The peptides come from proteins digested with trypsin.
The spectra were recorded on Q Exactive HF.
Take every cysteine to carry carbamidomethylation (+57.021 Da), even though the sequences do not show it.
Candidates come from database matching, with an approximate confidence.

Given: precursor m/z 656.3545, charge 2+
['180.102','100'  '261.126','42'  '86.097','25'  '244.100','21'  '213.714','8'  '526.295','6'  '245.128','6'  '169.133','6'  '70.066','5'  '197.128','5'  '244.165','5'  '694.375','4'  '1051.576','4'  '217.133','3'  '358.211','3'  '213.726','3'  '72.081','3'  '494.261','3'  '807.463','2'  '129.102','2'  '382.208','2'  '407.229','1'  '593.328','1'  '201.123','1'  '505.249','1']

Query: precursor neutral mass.
1310.694 Da [(m/z − 1.00728) × 2].

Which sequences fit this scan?
LM[+15.9949]PFITVSYPK
P(correct): 99%
Could also be: none

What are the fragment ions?
70.066 = immonium P | 72.081 = immonium V | 86.097 = immonium L/I | 129.102 = y1-H2O | 197.128 = b2-CH4SO | 244.165 = y2 | 261.126 = b2 | 358.211 = internal PFI | 407.229 = y3 | 494.261 = y4 | 505.249 = b4 | 526.295 = y9++ | 593.328 = y5 | 694.375 = y6 | 807.463 = y7 | 1051.576 = y9

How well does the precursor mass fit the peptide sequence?
Since the calculated m/z is 656.3545, the error works out to 0.0 ppm.

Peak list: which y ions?
y2, y3, y4, y5, y6, y7 and y9.